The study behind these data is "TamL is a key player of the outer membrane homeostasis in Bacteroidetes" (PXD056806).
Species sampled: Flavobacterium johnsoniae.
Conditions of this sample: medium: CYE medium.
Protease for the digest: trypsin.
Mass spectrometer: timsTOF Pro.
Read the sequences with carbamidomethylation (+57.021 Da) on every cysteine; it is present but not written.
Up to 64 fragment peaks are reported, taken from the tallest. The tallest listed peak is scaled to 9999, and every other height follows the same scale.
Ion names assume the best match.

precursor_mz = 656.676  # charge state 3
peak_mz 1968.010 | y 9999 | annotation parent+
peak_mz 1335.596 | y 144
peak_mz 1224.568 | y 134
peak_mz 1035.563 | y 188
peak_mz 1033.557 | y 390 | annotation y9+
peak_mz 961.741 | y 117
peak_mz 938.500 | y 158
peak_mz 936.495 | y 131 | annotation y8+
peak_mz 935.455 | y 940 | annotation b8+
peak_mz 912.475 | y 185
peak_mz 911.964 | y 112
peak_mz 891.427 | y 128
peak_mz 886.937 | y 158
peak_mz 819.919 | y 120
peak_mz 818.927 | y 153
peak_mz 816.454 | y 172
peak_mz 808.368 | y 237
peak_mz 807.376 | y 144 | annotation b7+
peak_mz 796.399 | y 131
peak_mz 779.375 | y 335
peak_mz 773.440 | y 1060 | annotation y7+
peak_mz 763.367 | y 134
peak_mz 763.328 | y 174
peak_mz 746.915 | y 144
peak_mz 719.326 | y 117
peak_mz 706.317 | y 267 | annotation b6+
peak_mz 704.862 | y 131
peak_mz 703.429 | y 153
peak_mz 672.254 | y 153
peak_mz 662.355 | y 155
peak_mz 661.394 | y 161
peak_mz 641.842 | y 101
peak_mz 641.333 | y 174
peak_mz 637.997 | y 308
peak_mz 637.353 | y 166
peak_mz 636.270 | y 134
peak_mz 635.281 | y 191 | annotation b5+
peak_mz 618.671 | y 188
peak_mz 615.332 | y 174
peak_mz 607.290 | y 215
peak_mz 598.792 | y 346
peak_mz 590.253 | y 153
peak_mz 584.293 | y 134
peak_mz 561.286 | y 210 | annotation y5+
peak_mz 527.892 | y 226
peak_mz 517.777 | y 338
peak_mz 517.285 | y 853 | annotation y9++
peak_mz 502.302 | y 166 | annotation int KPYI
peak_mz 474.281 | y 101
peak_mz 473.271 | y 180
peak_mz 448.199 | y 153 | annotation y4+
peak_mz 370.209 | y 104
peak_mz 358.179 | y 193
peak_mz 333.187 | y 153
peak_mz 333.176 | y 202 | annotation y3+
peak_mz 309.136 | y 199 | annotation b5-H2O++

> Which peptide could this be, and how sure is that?
DREFSATKPYIVIDGEK
Posterior probability: 0.99
Competing matches: none close

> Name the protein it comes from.
Protein translocase subunit SecA (secA, A0A1M5JL05), residues 137 to 153.

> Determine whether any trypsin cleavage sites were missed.
1 left uncut: after R2.

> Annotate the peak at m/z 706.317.
The ion b6+ accounts for m/z 706.317: the first 6 residues (DREFSA), charge 1+.

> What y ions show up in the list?
y3, y4, y5, y7, y8 and y9.